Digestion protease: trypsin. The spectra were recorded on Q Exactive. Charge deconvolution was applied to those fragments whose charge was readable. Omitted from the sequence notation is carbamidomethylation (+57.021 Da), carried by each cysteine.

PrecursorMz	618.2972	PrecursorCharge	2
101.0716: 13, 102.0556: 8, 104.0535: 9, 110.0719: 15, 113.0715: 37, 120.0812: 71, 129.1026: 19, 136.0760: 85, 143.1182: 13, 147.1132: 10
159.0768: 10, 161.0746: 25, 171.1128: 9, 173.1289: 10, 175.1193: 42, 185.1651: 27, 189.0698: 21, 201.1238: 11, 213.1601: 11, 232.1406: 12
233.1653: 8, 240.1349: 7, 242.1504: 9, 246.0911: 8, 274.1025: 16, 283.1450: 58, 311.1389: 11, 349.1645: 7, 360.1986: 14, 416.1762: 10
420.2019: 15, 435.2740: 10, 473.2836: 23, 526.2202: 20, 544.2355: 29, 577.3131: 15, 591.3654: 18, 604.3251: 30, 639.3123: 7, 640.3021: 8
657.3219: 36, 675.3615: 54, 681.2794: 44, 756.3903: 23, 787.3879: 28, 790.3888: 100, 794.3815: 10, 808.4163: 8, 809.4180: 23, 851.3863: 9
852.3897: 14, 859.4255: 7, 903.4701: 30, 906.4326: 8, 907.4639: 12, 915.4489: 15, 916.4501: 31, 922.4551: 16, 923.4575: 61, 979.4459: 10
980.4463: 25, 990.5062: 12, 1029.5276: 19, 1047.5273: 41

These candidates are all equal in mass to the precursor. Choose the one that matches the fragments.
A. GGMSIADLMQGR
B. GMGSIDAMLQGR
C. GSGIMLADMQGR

Option B: GMGSIDAMLQGR.

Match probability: 0.99
Peak annotations: imm. Q = 101.07, imm. M = 104.05, a2 = 161.07, y1 = 175.12, b2 = 189.07, y2 = 232.14, b3 = 246.09, y3 = 360.20, y4 = 473.28, y5 = 604.33, y6 = 675.36, y7 = 790.39, y8 = 903.47, y9 = 990.51, y10 = 1047.53